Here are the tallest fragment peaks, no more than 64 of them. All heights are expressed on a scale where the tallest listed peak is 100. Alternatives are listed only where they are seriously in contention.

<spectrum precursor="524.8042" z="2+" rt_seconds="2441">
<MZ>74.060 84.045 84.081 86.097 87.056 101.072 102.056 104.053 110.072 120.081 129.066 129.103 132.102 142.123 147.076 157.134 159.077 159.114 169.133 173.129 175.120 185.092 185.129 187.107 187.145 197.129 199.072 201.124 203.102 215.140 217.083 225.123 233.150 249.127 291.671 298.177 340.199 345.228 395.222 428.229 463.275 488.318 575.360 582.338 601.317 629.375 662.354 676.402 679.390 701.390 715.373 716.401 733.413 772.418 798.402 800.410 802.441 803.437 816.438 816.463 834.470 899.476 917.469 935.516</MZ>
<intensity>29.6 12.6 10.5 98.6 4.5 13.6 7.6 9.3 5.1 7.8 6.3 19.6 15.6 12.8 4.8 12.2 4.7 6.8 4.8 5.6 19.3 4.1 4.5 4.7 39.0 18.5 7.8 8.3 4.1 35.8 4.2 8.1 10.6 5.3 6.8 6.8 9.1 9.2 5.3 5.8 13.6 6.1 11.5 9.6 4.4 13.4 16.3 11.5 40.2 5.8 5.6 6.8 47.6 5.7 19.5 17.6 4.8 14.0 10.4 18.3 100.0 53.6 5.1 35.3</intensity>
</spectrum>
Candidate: ITTGTSTIVR (very strong)
Mods: none | Elemental formula: C44H81N13O16 | Monoisotopic mass: 1047.5924 Da | Mass error: +1.4 ppm | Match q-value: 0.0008 | Protein: KAT8 regulatory NSL complex subunit 3 (KANSL3, Q9P2N6) | Location: 795-804 | Neutral mass: 1047.594 Da | Residues the ladder does not order: T7-V9
Assigned peaks: 74.060 -> imm. T, 86.097 -> imm. L/I, 159.077 -> internal TG, 175.120 -> y1, 185.092 -> internal TT-H2O, 187.145 -> a2, 197.129 -> b2-H2O, 203.102 -> internal TT, 215.140 -> b2, 298.177 -> b3-H2O, 488.318 -> y4, 575.360 -> y5, 676.402 -> y6, 716.401 -> y7-NH3, 733.413 -> y7, 816.463 -> y8-H2O, 834.470 -> y8, 935.516 -> y9

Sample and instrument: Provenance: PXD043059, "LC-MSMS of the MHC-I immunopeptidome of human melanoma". The biological source of the sample is Homo sapiens. Experimental condition: extract: MHC class I immunoprecipitated peptides. No protease digestion was performed before the peptides were measured. Recorded on orbitrap.